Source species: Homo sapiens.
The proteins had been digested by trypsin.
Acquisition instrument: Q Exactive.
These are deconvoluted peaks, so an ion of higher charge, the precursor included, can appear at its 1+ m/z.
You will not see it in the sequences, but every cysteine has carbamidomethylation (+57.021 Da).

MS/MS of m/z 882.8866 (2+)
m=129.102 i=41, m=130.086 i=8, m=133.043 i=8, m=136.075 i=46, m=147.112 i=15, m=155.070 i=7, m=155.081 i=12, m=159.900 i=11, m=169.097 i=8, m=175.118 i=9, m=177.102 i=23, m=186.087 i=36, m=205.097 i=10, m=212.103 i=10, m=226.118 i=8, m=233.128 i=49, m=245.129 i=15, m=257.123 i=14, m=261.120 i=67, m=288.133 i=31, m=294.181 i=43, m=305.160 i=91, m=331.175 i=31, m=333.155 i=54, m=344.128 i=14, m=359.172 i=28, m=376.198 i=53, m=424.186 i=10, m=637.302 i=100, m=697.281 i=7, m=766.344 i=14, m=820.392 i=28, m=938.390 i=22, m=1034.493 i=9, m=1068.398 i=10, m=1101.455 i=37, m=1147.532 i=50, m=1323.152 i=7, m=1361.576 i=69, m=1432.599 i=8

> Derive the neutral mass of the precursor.
With 1.00728 as the proton mass, (m/z − 1.00728) × 2 = 1763.759 Da.

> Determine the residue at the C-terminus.
The residue is lysine (K).

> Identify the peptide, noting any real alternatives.
AGGFAPYYGDEPMDFK - 99%

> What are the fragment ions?
129.102 [y1-H2O]; 130.086 [y1-NH3]; 136.075 [Y immonium]; 147.112 [y1]; 169.097 [internal AP]; 177.102 [internal GF-CO]; 186.087 [b3]; 205.097 [internal GF]; 294.181 [y2]; 305.160 [a4]; 333.155 [b4]; 344.128 [internal PMD]; 424.186 [internal PYY]; 637.302 [y5]; 766.344 [y6]; 938.390 [y8]; 1101.455 [y9]; 1361.576 [y11]; 1432.599 [y12]

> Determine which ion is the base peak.
m/z 637.302 is y5: the last 5 residues (PMDFK), charge 1+.

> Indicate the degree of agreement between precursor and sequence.
Error +4.8 ppm vs. calculated m/z 882.8823.

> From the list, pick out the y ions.
y1, y2, y5, y6, y8, y9, y11 and y12.

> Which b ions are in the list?
b3 and b4.